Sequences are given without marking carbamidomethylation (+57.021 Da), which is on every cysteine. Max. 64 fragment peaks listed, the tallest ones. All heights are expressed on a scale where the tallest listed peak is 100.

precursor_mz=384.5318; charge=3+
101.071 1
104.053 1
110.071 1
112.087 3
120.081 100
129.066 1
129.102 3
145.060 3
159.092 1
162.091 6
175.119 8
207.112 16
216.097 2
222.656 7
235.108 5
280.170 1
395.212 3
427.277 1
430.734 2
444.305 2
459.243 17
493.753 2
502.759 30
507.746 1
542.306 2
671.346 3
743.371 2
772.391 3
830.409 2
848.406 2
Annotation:
- 175.119: y1
- 444.305: y3
- 222.656: y3 2+
- 280.170: y4 2+
- 395.212: y6 2+
- 430.734: y7 2+
- 459.243: y8 2+
- 502.759: y9 2+
- 235.108: b2
- 427.277: y3-NH3
- 542.306: y4-NH3
- 671.346: y5-NH3
- 772.391: y6-NH3
- 493.753: y9-H2O 2+
- 207.112: a2
- 101.071: GA-CO internal
- 129.066: GA internal
- 145.060: SG internal
- 216.097: SGA internal
- 112.087: imm(R-NH3)
- 120.081: imm(F)
Candidates, best first:
1) FSGATEDIRR: 99%
Elemental formula: C48H78N16O17
Theoretical neutral mass: 1150.5731 Da
Precursor error: +0.4 ppm
Bonds covered: 7 of 9
Order taken from the database: T5-E6, I8-R9

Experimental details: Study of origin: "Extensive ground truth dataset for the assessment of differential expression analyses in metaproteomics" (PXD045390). The proteins underwent trypsin digestion. Instrument = Orbitrap Exploris 480; fragmentation = HCD.